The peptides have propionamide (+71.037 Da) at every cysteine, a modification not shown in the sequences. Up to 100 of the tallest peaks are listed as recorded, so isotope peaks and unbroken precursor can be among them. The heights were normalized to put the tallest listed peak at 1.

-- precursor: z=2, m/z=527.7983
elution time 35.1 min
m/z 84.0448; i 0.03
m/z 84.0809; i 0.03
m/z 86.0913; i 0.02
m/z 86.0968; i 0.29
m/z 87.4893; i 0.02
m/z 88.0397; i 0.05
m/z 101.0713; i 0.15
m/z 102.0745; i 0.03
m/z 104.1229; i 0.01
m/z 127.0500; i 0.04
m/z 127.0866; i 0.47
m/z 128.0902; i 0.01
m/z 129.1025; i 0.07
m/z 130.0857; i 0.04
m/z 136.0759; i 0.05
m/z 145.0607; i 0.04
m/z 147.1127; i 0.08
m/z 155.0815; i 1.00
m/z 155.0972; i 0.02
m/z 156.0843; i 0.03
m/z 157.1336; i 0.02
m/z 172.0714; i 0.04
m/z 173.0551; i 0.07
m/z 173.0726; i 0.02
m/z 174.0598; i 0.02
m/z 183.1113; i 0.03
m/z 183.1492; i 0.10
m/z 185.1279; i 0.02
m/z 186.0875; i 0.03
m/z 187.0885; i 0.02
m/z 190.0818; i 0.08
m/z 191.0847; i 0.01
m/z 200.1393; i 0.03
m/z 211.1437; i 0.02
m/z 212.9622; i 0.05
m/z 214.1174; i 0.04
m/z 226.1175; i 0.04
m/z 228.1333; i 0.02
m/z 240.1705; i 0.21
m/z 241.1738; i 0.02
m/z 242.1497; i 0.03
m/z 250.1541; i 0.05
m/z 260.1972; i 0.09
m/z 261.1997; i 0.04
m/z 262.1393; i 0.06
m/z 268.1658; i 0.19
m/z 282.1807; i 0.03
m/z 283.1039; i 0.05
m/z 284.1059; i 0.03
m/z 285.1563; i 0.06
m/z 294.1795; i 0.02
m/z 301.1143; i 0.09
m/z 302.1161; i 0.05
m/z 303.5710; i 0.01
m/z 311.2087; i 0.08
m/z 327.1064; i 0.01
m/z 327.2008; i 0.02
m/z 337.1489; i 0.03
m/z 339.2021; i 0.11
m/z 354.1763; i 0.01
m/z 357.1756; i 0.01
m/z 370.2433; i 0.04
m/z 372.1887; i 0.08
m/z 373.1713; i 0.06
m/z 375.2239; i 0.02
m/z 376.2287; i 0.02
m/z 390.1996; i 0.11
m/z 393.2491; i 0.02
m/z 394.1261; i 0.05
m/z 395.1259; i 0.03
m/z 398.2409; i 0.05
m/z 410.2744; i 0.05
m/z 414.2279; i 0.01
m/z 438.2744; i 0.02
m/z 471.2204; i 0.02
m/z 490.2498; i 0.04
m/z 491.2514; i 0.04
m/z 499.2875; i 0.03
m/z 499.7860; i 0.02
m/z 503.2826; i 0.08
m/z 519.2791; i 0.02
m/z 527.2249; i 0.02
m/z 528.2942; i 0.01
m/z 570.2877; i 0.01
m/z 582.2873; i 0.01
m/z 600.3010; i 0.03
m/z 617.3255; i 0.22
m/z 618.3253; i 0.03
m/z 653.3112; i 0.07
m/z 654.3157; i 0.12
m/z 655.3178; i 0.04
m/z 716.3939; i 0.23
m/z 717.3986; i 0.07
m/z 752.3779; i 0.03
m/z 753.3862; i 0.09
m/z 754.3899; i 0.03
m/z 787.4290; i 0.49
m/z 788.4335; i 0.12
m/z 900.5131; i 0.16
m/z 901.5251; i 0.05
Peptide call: GPIAVNIQDK
Estimated confidence: 99%
Formula: C46H79N13O15
Mass error: +0.2 ppm
Matched intensity: 74%
Protein match: Sterol carrier protein 2 (SCP2, P07857)
Residues: 126-135
Precursor neutral mass: 1053.582 Da
Peak assignments:
155.0815 b2
787.4290 y7
127.0866 a2
86.0968 immonium L/I
716.3939 y6
617.3255 y5
240.1705 a3
268.1658 b3
900.5131 y8
101.0713 immonium Q
788.4335 y7+i
339.2021 b4
390.1996 y3
183.1492 internal PI-CO
147.1127 y1
372.1887 y3-H2O
503.2826 y4
311.2087 a4
129.1025 y1-H2O
717.3986 y6+i
285.1563 internal AVN
262.1393 y2
373.1713 y3-NH3
398.2409 internal IAVN
88.0397 immonium D
250.1541 b3-H2O
410.2744 a5
214.1174 internal VN
130.0857 y1-NH3
618.3253 y5+i
499.2875 y9(2+)
84.0448 immonium Q-NH3
282.1807 internal PIA
200.1393 internal NI-CO
600.3010 y5-NH3
84.0809 immonium K-NH3
242.1497 internal IQ
102.0745 immonium Q+i
156.0843 b2+i
228.1333 internal NI
327.2008 internal VNI
185.1279 internal IA
211.1437 internal PI
157.1336 internal IA-CO
471.2204 internal NIQD
241.1738 a3+i
438.2744 b5
499.7860 y9(2+)+i
128.0902 a2+i
357.1756 internal IQD
Likely also present: DGQVYDDLK (2+, m/z 526.75): b2 173.0551, y2 260.1972, b3 301.1143, y3 375.2239, y4 490.2498, y5 653.3112, y6 752.3779

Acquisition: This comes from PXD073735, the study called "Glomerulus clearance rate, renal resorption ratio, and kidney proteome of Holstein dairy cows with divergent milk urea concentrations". This one is from Bos taurus. Recorded for this sample: strain: German Holstein; material: kidney cortex and medulla; medium: total mixed ration, 15% crude protein. The protein sample was treated with trypsin for digestion. MS/MS acquired on Q Exactive HF.